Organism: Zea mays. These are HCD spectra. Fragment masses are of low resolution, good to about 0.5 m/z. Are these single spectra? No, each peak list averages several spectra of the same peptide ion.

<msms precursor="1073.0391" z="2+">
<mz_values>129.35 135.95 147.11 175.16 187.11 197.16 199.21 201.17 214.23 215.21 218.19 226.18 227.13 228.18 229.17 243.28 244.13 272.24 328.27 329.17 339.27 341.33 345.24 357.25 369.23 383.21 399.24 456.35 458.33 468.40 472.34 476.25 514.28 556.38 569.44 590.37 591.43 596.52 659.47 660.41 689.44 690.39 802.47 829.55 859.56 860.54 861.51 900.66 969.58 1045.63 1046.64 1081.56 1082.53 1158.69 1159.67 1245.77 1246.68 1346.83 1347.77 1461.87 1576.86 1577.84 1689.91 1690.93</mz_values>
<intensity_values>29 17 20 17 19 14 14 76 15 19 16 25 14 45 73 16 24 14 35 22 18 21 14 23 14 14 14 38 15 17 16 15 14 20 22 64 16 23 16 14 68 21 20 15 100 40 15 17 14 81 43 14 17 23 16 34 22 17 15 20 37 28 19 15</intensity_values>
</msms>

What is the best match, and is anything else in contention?
DIVQLDDTSLWGIVNEEAK (confidence 0.99)

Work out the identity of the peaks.
m/z 147.11: y1
m/z 201.17: a2
m/z 218.19: y2
m/z 229.17: b2
m/z 328.27: b3
m/z 456.35: b4
m/z 458.33: y4-H2O
m/z 476.25: y4
m/z 569.44: b5
m/z 590.37: y5
m/z 591.43: y5 isotope
m/z 689.44: y6
m/z 690.39: y6 isotope
m/z 802.47: y7
m/z 859.56: y8
m/z 860.54: y8 isotope
m/z 900.66: b8 or y16-H2O++
m/z 969.58: b9-H2O
m/z 1045.63: y9
m/z 1046.64: y9 isotope
m/z 1082.53: b10-H2O
m/z 1158.69: y10
m/z 1159.67: y10 isotope
m/z 1245.77: y11
m/z 1246.68: y11 isotope
m/z 1346.83: y12
m/z 1347.77: y12 isotope
m/z 1461.87: y13
m/z 1576.86: y14
m/z 1577.84: y14 isotope
m/z 1689.91: y15
m/z 1690.93: y15 isotope

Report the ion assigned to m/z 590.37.
The m/z 590.37 peak is y5, meaning the last 5 residues (NEEAK), charge 1+.